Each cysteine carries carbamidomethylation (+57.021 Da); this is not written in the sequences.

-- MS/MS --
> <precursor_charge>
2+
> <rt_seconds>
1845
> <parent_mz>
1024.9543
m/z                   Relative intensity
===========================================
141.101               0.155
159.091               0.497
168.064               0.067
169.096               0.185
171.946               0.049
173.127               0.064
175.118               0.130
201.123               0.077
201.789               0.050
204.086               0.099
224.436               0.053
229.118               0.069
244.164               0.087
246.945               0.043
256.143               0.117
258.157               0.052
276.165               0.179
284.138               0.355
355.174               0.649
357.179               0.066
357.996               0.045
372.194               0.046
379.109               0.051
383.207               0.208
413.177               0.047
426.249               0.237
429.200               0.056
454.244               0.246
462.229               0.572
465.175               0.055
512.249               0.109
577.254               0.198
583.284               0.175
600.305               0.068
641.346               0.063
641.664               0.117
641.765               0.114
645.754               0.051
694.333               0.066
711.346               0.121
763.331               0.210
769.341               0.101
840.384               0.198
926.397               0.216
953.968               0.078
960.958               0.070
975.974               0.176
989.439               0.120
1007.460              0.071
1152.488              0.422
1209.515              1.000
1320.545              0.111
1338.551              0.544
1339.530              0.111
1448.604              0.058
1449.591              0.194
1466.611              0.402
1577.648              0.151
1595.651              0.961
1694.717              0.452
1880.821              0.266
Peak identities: 141.101 = a2 | 159.091 = imm. W | 169.096 = b2 | 175.118 = y1 | 201.123 = internal-VE-28 | 229.118 = internal-VE | 256.143 = internal-PW-28 | 258.157 = y2-18 | 276.165 = y2 | 284.138 = internal-PW | 355.174 = b3 | 383.207 = internal-PWV | 426.249 = a4 | 454.244 = b4 | 462.229 = y4 | 465.175 = internal-YWD | 512.249 = internal-PWVE | 577.254 = y5 | 583.284 = b5 | 711.346 = b6 | 763.331 = y6 | 840.384 = b7 | 926.397 = y7 | 1152.488 = y9 | 1209.515 = y10 | 1320.545 = y11-18 | 1338.551 = y11 | 1448.604 = y12-18 | 1449.591 = y12-17 | 1466.611 = y12 | 1577.648 = y13-18 | 1595.651 = y13 | 1694.717 = y14
First choice: APWVEQEGPEYWDGETR [0.99]
Mods: none | Molecular formula: C92H125N23O31 | Precursor error: +1.4 ppm | Intensity explained: 80% | Bond coverage: 13 of 16 | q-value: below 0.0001 | Residues whose order the peaks leave open: A1-P2, P9-E10, G14-E15

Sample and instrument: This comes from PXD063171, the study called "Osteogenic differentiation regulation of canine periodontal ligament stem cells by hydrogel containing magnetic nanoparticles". The sample is from Canis lupus lupus. Sample conditions: material: periodontal ligament stem cells. For digestion, trypsin was used. Spectrometer: Q Exactive.